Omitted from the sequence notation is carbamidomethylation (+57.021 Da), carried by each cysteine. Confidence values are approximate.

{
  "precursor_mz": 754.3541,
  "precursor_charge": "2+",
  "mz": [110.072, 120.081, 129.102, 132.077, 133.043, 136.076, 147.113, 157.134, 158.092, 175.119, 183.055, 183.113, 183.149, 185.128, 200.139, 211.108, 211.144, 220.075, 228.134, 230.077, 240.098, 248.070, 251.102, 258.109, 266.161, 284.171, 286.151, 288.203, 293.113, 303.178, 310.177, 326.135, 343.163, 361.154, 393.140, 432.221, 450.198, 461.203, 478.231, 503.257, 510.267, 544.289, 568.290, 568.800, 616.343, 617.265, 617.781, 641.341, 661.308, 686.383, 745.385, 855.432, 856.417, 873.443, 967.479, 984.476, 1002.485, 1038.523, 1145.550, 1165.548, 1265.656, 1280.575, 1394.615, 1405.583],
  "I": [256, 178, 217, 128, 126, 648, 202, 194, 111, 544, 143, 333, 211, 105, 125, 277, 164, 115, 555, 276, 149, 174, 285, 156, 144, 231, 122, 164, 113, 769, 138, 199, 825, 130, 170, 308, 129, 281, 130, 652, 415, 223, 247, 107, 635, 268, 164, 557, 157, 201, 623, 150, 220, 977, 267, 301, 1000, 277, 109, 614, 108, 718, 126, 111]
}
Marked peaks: {"y1": 175.119, "y2": 303.178, "y3": 432.221, "y4": 503.257, "y5": 616.343, "y6": 745.385, "y7": 873.443, "y8": 1002.485, "y9": 1165.548, "y10": 1280.575, "y11": 1394.615, "b2": 228.134, "b3": 343.163, "y1-NH3": 158.092, "y2-NH3": 286.151, "y7-H2O": 855.432, "y7-NH3": 856.417, "y8-H2O": 984.476, "b2-NH3": 211.108, "b3-NH3": 326.135, "a2": 200.139, "internal LA-CO": 157.134, "internal LA": 185.128, "internal ND": 230.077, "internal EQ-H2O": 240.098, "internal EQ": 258.109, "internal YE": 293.113, "internal NDY": 393.140, "Y immonium": 136.076}
Interpretation: LNDYEQELAEQR
Confidence in the match: 0.99
Calculated mass: 1506.6951 Da | Intensity explained: 62% | Residues the ladder does not order: none

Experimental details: Species listed for the study: Spodoptera frugiperda and Trichoplusia ni. Experimental condition: strain: Sf21; material: cells; extract: tryptic peptides, high pH reversed-phase prefractionated; method: MaxQuant Andromeda peak list, HCD FTMS. Peptides were produced with trypsin as the protease. Fragment m/z values are singly charged equivalents where a charge could be assigned, and as recorded otherwise.